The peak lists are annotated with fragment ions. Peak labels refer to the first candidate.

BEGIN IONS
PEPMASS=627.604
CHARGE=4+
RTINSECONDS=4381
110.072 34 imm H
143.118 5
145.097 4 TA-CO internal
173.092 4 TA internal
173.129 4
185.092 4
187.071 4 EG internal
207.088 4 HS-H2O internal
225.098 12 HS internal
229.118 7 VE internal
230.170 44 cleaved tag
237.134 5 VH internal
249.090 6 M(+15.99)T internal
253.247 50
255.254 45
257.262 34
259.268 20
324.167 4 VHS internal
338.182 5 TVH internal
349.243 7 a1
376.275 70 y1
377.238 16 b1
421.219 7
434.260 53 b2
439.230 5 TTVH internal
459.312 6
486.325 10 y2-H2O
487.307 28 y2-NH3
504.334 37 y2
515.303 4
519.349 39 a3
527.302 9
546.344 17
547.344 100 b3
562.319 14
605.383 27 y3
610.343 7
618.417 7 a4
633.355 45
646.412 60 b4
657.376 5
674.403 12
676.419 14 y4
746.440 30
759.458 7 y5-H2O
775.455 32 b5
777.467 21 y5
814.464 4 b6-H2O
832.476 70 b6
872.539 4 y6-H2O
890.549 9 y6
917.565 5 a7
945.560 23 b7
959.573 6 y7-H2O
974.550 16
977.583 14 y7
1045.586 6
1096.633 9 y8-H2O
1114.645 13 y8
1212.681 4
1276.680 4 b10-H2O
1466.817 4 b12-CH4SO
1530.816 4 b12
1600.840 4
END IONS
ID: (+229.16)-FGIVEGLM(+15.99)TTVHSITATQK(+229.16)
Confidence in the match: 95%
Alternative assignments: (+229.16)-FGIVEGLM(+15.99)STIHSITATQK(+229.16), 5%
More than one sequence is compatible with the scan.
Molecular formula: C106[13C]8H189N25[15N]2O33S | Theoretical neutral mass: 2506.3871 Da | Intensity explained: 71% | Observed mass: 2506.387 Da | Order not fixed by the main ion series: M8-V11
Another precursor seems to contribute: (+229.16)-FANALLDAVQSM(+15.99)K(+229.16)/3 at m/z 628.02, with 562.319 b3; 610.343 y3; 633.355 b4; 746.440 b5; 974.550 b7; 1045.586 b8

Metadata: Sample origin: Lathyrus oleraceus subsp. oleraceus. Proteins were proteolysed with trypsin. The experiment used Q Exactive as its mass spectrometer.